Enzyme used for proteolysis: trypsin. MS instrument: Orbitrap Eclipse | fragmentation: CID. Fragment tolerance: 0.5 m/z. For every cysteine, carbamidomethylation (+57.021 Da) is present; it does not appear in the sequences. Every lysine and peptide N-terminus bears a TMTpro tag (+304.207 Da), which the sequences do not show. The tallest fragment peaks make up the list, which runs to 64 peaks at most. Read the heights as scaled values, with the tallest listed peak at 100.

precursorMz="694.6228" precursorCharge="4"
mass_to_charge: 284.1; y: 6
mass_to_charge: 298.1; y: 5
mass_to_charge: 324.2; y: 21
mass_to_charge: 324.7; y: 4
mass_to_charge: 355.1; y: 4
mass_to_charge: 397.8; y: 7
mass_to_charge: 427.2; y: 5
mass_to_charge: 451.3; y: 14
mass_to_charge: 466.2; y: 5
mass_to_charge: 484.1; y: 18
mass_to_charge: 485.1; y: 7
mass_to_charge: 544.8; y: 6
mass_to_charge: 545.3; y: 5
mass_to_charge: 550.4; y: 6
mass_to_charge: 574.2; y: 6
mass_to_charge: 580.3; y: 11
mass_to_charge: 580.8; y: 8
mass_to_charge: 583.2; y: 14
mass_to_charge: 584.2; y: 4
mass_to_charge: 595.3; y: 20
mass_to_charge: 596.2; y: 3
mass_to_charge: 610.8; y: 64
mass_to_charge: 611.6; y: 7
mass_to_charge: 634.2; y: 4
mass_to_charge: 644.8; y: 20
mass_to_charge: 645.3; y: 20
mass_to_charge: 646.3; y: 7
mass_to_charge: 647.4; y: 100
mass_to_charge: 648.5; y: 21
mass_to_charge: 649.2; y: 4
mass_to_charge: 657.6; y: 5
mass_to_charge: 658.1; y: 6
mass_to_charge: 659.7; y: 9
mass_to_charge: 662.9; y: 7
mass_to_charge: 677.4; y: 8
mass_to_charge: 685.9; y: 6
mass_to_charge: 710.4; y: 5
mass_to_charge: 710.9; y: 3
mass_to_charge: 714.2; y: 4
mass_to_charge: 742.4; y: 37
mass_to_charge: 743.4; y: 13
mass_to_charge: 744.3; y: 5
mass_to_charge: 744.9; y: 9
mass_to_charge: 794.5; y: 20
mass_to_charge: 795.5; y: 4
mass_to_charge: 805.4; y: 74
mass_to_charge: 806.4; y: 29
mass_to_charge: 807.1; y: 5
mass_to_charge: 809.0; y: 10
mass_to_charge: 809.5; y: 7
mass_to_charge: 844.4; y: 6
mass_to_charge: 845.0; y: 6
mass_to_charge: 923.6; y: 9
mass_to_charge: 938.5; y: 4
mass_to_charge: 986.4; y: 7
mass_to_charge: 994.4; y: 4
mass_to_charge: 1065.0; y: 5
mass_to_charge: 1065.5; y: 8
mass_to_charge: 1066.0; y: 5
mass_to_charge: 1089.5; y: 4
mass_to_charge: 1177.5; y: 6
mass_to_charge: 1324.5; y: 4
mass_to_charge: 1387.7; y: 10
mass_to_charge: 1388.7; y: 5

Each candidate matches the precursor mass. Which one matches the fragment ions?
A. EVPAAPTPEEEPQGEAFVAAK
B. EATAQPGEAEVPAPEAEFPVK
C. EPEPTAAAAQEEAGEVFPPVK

Answer: B (EATAQPGEAEVPAPEAEFPVK). Number of matched b and y ions: 1 for A, 17 for B and 6 for C.

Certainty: confident, 99%
Fragment assignments: y3++ at 324.2, y4++ at 397.8, y1 at 451.3, y2 at 550.4, b9++ at 580.3, y8++ at 610.8, b10++ at 644.8, y3 at 647.4, y3 M+1 at 648.5, b4 at 677.4, b12++ at 742.4, y11++ at 744.9, y4 at 794.5, y4 M+1 at 795.5, b5 at 805.4, b5 M+1 at 806.4, y12++ at 809.0, y13++ at 844.4, y5 at 923.6, b18++ at 1065.0, b11 at 1387.7